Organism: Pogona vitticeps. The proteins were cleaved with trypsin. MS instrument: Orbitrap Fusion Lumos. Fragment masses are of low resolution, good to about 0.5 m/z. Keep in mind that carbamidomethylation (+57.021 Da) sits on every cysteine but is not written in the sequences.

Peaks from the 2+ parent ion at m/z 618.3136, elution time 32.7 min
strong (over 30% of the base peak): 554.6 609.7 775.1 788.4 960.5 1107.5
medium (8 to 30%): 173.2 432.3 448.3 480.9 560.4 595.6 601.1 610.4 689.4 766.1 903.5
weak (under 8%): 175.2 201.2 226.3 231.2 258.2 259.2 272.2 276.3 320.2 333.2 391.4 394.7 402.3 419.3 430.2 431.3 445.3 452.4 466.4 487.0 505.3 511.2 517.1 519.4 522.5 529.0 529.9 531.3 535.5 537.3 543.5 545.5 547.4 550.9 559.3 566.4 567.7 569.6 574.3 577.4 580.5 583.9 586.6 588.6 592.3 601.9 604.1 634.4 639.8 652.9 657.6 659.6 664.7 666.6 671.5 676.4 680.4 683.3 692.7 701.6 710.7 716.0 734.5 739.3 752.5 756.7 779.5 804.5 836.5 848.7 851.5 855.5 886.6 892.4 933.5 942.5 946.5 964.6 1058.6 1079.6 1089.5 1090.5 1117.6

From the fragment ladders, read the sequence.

The neutral mass calculated from the precursor m/z 618.3136 and charge 2+ is 1234.613 Da.

y ladder (C-terminus first), start = water + proton (19.018):
y1 175.2: +156.2 = R
y2 272.2: +97.0 = P
y3 432.3: +160.1 = C(+57.02)
y4 560.4: +128.1 = K/Q
y5 689.4: +129.0 = E
y6 788.4: +99.0 = V
y7 903.5: +115.1 = D
y8 960.5: +57.0 = G
y9 1107.5: +147.0 = F
Gap between the last y ion and the whole peptide (MH+): 128.1 = K/Q

b ladder as read from the N-terminus, with a proton (1.007) as the base:
b2 276.3: +275.3 = a mass that would fit C(+57.02) + D, or F + K/Q, or K/Q + M(+15.99)
b4 448.3: +172.0 = a mass that would fit A + T, or D + G
b5 547.4: +99.1 = V
b6 676.4: +129.0 = E
b7 804.5: +128.1 = K/Q
b8 964.6: +160.1 = C(+57.02)
MH+ minus water minus the last b ion: 253.0 = a mass that would fit P + R

The match is the peptide KFGDVEKCPR. Its calculated mass is 1234.613 Da. The ladders do not distinguish K from Q.

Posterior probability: 99%
Peaks accounted for:
| m/z | ion |
|---|---|
| 175.2 | y1 |
| 258.2 | b2-H2O |
| 272.2 | y2 |
| 276.3 | b2 |
| 430.2 | b4-H2O |
| 432.3 | y3 |
| 448.3 | b4 |
| 480.9 | y8++ |
| 519.4 | a5 |
| 547.4 | b5 |
| 554.6 | y9++ |
| 560.4 | y4 |
| 609.7 | p-H2O++ |
| 676.4 | b6 |
| 689.4 | y5 |
| 788.4 | y6 |
| 804.5 | b7 |
| 886.6 | y7-NH3 |
| 903.5 | y7 |
| 942.5 | y8-H2O |
| 960.5 | y8 |
| 964.6 | b8 |
| 1089.5 | y9-H2O |
| 1090.5 | y9-H2O isotope |
| 1107.5 | y9 |